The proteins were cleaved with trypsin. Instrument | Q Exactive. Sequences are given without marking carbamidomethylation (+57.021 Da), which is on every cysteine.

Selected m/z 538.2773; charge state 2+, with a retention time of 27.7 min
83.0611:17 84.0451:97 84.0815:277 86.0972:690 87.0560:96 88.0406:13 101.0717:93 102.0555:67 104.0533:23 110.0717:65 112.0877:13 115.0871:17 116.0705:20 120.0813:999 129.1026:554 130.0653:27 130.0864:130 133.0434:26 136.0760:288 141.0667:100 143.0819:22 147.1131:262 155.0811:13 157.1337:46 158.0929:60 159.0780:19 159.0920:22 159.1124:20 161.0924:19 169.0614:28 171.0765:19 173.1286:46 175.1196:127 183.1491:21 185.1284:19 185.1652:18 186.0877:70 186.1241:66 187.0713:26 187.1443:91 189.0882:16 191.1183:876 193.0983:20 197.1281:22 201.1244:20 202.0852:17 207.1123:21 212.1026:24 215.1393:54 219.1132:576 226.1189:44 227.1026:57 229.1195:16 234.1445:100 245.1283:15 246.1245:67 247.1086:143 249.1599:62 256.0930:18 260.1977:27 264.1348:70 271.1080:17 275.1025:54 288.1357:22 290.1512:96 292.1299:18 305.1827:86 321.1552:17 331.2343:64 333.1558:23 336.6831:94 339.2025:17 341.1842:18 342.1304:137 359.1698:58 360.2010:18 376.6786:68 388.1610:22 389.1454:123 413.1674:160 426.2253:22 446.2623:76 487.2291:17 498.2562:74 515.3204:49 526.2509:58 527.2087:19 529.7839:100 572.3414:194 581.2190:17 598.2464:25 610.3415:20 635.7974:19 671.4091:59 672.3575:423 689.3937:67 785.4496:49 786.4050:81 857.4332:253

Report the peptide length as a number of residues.
Residues: 10.

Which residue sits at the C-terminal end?
Residue: lysine (K).

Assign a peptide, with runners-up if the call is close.
AFANPEDALK
Confidence: almost certain

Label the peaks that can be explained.
84.0451 → imm(E-18)
84.0815 → imm(K-17)
86.0972 → imm(L/I)
87.0560 → imm(N)
88.0406 → imm(D)
102.0555 → imm(E)
120.0813 → imm(F)
129.1026 → y1-18
130.0864 → y1-17
147.1131 → y1
157.1337 → int(AL-28)
158.0929 → int(AN-28)
159.0780 → int(DA-28)
185.1284 → int(AL)
186.0877 → int(AN)
187.0713 → int(DA)
191.1183 → a2
212.1026 → int(NP)
219.1132 → b2
227.1026 → int(PE)
260.1977 → y2
290.1512 → b3
331.2343 → y3
333.1558 → int(FAN)
336.6831 → y6^2+
342.1304 → int(PED)
413.1674 → int(PEDA)
446.2623 → y4
526.2509 → int(PEDAL)
672.3575 → y6
786.4050 → y7
857.4332 → y8

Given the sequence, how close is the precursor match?
That is an error of +5.1 ppm, since the calculated m/z is 538.2746.

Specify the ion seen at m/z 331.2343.
The signal at m/z 331.2343 is annotated y3: the last 3 residues (ALK), charge 1+.

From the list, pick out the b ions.
b2 and b3.

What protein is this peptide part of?
Prostaglandin E synthase (Ptges, Q9JM51), residues 44 to 53.